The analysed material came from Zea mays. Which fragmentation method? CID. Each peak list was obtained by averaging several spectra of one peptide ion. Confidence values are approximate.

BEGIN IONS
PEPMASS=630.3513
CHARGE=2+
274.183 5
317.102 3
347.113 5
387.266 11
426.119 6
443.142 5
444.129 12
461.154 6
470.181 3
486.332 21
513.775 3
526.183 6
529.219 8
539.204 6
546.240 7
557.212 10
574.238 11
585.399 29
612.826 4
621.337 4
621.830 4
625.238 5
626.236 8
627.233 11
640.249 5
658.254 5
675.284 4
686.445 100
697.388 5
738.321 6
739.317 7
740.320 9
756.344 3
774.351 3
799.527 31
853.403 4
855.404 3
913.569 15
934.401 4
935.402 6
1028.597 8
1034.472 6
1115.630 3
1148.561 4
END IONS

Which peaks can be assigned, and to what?
274.18 -> y2 | 387.27 -> y3 | 486.33 -> y4 | 585.40 -> y5 | 686.45 -> y6 | 799.53 -> y7 | 913.57 -> y8 | 1028.60 -> y9 | 1115.63 -> y10 | 347.11 -> b4 | 461.15 -> b5 | 574.24 -> b6 | 675.28 -> b7 | 774.35 -> b8 | 443.14 -> b5-H2O | 444.13 -> b5-NH3 | 557.21 -> b6-NH3 | 658.25 -> b7-NH3 | 756.34 -> b8-H2O | 855.40 -> b9-H2O | 546.24 -> a6 | 621.34 -> prec-H2O++ | 621.83 -> prec-NH3++ | 317.10 -> int SDN

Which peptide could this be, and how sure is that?
GSSDNITVVIVR (0.99)

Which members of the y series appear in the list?
y2, y3, y4, y5, y6, y7, y8, y9 and y10.

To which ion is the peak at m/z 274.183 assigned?
That peak, m/z 274.183, is y2: the last 2 residues (VR), charge 1+.